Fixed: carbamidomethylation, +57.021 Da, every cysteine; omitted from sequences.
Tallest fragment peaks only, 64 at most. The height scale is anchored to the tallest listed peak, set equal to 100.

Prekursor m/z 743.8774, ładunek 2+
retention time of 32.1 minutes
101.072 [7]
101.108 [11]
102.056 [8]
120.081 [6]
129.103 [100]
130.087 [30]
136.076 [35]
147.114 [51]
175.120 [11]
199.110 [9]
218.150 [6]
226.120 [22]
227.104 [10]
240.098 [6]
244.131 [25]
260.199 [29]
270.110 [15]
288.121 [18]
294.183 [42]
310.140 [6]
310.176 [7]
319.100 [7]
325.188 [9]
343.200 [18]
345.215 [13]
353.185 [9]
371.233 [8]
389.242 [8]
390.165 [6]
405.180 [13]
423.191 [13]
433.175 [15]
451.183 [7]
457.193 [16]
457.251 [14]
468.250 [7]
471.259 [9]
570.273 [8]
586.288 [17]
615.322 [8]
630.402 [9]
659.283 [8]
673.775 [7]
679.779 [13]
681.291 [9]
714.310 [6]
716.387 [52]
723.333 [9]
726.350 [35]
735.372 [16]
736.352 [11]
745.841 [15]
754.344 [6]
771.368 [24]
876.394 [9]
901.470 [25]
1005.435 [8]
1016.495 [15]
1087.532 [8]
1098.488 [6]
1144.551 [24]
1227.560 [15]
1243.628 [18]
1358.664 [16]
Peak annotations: 147.11 y1 +K | 260.20 y2 +L | 389.24 y3 +E | 716.39 y6 +PTE | 901.47 y8 +GQ | 1016.50 y9 +D | 1087.53 y10 +A | 1144.55 y11 +G | 1243.63 y12 +V | 1358.66 y13 +D | 244.13 b2 +KD | 343.20 b3 +V | 471.26 b5 +GA | 586.29 b6 +D | 771.37 b8 +GQ | 1227.56 b12 | 129.10 y1-H2O | 130.09 y1-NH3 | 371.23 y3-H2O | 226.12 b2-H2O | 227.10 b2-NH3 | 325.19 b3-H2O | 754.34 b8-NH3 | 101.11 a1 | 735.37 prec-NH3++ | 199.11 internal-PT | 457.19 internal-PTEE | 101.07 Imm-Q | 102.06 Imm-E
Proposed peptides: {"KDVGADGQPTEELK": "99%"}
Molecular formula: C62H103N17O25
Calculated monoisotopic mass: 1485.7311 Da
Explained intensity: 59%
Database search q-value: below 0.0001
From protein: TMEM205-like domain-containing protein (CAALFM_C113190WA, A0A1D8PFM0)
Protein positions: 116-129
Precursor neutral mass: 1485.740 Da
Order taken from the database: G7-Q8, P9-E11

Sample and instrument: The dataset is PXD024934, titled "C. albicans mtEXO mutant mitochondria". Species of origin: Candida albicans. Digestion protease: trypsin. Instrument = LTQ Orbitrap Elite; fragmentation = HCD.